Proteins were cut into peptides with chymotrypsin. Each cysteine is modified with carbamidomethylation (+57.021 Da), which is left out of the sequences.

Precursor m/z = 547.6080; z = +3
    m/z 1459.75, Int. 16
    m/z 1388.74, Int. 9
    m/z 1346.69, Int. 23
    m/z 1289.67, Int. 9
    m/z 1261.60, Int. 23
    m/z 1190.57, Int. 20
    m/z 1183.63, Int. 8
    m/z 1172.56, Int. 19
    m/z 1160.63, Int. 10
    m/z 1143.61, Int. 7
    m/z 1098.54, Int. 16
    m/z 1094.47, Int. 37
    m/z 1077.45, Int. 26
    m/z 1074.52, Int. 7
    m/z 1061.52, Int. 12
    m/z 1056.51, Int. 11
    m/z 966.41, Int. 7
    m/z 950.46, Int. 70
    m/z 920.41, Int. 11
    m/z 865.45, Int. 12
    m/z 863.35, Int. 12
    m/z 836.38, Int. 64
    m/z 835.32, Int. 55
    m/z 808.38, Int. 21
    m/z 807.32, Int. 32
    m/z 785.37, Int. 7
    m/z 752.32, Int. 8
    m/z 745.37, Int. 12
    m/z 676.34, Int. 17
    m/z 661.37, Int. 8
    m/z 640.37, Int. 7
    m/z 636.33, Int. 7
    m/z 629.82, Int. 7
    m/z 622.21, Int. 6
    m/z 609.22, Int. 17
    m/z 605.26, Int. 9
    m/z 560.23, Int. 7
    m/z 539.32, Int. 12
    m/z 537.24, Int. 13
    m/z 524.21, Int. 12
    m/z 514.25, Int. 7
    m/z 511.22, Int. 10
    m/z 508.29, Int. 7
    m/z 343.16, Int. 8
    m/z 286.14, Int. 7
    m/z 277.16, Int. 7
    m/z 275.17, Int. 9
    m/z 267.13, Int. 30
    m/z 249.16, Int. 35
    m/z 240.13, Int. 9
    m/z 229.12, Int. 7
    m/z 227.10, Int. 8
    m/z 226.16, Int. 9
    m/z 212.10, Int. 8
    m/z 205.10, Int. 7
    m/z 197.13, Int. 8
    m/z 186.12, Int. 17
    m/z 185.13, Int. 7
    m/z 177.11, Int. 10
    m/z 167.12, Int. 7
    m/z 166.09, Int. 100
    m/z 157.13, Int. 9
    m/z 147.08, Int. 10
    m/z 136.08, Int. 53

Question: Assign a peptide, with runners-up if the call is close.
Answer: {"YLNRECPKEALTF": 0.99}

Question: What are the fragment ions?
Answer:
166.09	y1
836.38	b6
136.08	Y immonium
249.16	a2
267.13	y2
1261.60	b10
808.38	a6
1190.57	b9
1172.56	b9-18
676.34	b5
1459.75	y12-18
539.32	int. PKEAL
1061.52	b8
277.16	b2
560.23	int. NREC
640.37	int. PKEALT

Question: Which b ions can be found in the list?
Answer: b2, b5, b6, b8, b9 and b10.